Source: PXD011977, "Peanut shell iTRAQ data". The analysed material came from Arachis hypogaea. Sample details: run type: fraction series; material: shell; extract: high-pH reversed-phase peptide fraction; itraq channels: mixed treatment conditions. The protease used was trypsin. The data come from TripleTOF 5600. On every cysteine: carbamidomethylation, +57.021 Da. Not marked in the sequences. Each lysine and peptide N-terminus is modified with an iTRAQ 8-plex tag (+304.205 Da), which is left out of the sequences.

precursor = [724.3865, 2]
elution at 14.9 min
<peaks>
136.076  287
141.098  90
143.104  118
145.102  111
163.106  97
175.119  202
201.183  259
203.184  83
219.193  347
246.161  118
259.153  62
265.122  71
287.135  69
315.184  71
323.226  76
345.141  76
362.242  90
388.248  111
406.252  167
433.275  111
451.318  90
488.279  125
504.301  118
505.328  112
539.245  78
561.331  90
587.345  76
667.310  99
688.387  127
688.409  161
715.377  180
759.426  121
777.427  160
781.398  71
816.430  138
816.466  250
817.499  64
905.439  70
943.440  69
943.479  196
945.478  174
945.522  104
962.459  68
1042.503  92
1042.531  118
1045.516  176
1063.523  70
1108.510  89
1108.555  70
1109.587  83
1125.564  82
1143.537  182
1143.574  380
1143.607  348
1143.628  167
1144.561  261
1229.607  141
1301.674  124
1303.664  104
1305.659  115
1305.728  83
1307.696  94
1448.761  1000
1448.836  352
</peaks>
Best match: TVYIQYSNR
Match confidence: 80%
Alternatives: TVYLQYSNR (confidence 5%)
Precursor neutral mass: 1446.758 Da
Assignments (first sequence):
mz,ion
136.076,immonium Y
175.119,y1
943.479,y7
715.377,precursor-H2O 2+
406.252,b1
1042.531,y8
505.328,b2
667.310,y5